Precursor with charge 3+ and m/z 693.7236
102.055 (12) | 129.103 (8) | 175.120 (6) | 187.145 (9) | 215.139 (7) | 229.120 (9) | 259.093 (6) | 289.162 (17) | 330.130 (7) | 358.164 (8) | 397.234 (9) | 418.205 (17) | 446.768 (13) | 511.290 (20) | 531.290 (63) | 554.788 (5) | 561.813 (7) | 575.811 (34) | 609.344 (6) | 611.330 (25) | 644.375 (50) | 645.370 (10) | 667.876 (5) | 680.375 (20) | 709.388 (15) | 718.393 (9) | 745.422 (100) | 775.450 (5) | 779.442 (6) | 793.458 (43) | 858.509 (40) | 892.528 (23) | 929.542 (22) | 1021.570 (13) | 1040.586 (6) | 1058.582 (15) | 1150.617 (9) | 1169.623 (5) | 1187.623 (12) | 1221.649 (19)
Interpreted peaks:
y6: 745.42
y4: 531.29
y5: 644.38
b7: 793.46
y7: 858.51
b10++: 575.81
b11++: 611.33
b8: 892.53
y8: 929.54
b9++: 511.29
b6: 680.38
b11: 1221.65
y3: 418.21
y2: 289.16
b13-H2O++: 709.39
y9: 1058.58
b8++: 446.77
b9: 1021.57
y10: 1187.62
imm(E): 102.06
internal-VE: 229.12
b10: 1150.62
b13++: 718.39
internal-TL-CO: 187.15
b7++: 397.23
internal-VEE: 358.16
internal-EEA: 330.13
internal-TL: 215.14
internal-EE: 259.09
y1: 175.12
b5: 609.34
y9-H2O: 1040.59
y10-H2O: 1169.62
b7-H2O: 775.45
b12++: 667.88
Hits: {"KHETLAIVEEALTIIENR": "99%"}
Formula: C91H155N25O30
Calculated mass: 2078.1372 Da
Precursor mass error: +5.7 ppm
Bonds covered: 13 of 17
Source protein: Small ribosomal subunit protein uS7 (rps7, Q6LXI3)
Position in protein: 69-86
Measured neutral mass: 2078.149 Da

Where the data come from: Species in the dataset: Nitratidesulfovibrio vulgaris str. Hildenborough and Methanococcus maripaludis S2. Sample conditions: treatment: monoculture; material: whole cells; medium: CCMA medium, anaerobic, 37 °C; time: stationary phase. The digesting enzyme was trypsin. Which instrument and fragmentation? Orbitrap Exploris 480 and HCD.